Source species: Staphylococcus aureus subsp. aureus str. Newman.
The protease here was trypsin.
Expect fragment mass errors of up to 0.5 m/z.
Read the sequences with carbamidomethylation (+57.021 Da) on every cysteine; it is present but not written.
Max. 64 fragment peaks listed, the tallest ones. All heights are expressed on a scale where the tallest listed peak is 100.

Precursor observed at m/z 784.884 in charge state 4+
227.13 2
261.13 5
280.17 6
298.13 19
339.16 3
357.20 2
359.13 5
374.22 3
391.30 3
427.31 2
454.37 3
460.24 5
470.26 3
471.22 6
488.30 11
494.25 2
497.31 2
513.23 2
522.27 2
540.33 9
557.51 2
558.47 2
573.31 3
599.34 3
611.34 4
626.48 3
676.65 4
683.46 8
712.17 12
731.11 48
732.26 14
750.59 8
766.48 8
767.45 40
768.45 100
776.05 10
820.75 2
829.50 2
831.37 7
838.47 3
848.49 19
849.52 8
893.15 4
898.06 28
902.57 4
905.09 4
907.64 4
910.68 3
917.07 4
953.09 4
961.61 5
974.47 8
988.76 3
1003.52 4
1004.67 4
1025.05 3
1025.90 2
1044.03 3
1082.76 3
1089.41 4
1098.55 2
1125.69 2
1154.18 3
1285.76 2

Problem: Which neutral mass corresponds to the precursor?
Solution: 3135.507 Da, which is the difference m/z − 1.00728 multiplied by 4.

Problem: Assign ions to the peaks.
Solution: 460.24 = y4, 848.49 = y8, 961.61 = y9 +I, 953.09 = y17(2+), 988.76 = y18(2+) +A, 712.17 = y20(3+) +GT, 750.59 = y21(3+) +D, 898.06 = y26(3+), 1003.52 = b10, 731.11 = b15(2+), 488.30 = b15(3+), 683.46 = b20(3+), 849.52 = y8 isotope

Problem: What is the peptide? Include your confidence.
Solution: TDTKAENAGDGTATKVDKEDQISATEAIEK - 99%

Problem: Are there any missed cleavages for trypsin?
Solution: Yes: after K4, K15 and K18 (3 in all).

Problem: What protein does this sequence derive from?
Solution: Uncharacterized protein SAV0385 (SAV0385, P60854), residues 205 to 234.

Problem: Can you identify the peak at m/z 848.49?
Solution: The ion y8 gives the peak at m/z 848.49; it corresponds to the last 8 residues (SATEAIEK), charge 1+.

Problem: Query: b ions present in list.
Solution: b10, b15 and b20.